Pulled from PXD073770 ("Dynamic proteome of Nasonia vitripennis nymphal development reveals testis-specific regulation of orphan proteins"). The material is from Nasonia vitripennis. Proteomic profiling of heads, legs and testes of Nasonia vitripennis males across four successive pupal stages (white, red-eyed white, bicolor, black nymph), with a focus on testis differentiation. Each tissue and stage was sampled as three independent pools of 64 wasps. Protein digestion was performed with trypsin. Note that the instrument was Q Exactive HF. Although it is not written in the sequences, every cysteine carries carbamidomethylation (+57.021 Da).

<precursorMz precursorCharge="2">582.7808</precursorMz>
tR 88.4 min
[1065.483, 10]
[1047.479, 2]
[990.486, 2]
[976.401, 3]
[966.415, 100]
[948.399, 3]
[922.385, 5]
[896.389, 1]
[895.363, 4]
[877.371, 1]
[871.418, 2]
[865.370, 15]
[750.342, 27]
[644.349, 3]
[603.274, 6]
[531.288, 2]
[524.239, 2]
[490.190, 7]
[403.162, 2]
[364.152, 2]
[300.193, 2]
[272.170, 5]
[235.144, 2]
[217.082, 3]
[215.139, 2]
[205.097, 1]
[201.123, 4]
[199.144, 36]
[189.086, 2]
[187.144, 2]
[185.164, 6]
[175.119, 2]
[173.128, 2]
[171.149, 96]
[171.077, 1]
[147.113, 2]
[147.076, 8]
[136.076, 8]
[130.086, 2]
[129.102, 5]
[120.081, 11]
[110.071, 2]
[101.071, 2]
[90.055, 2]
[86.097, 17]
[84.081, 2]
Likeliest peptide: not identified
Observed mass: 1163.547 Da